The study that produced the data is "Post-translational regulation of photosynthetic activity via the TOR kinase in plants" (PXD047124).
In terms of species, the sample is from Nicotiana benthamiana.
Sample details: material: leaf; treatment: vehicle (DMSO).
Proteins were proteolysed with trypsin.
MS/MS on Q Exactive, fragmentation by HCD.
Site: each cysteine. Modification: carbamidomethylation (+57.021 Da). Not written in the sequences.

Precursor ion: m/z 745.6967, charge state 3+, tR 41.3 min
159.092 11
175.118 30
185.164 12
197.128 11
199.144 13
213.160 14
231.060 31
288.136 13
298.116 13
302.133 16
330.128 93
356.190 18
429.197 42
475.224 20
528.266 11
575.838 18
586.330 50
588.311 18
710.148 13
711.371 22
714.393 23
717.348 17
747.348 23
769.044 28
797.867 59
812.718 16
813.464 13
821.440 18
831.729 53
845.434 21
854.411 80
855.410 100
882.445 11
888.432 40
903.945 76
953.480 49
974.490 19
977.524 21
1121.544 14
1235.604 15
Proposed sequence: DDVVVLTEENFEKEIGQDR
Confidence: 0.99
Mods: none | Elemental formula: C95H151N25O37 | Calculated monoisotopic mass: 2234.0703 Da | Precursor mass error: -0.9 ppm | Bond coverage: 13 of 18 | Protein match: protein disulfide-isomerase (LOC104210357, A0A1U7UN03) | Position in protein: 24-42 | Neutral mass: 2234.068 Da | Residues the ladder does not order: E12-K13, G16-D18
Annotation: b3 = 330.128, y14(2+) = 854.411, y15(2+) = 903.945, y13(2+) = 797.867, y16(2+) = 953.480, b4 = 429.197, b2 = 231.060, y1 = 175.118, y12(2+) = 747.348, y4 = 475.224, y8 = 974.490, y5 = 588.311, y6 = 717.348, a3 = 302.133, y10 = 1235.604, VL internal = 213.160, y9 = 1121.544, VV internal = 199.144, VL-28 internal = 185.164, b5 = 528.266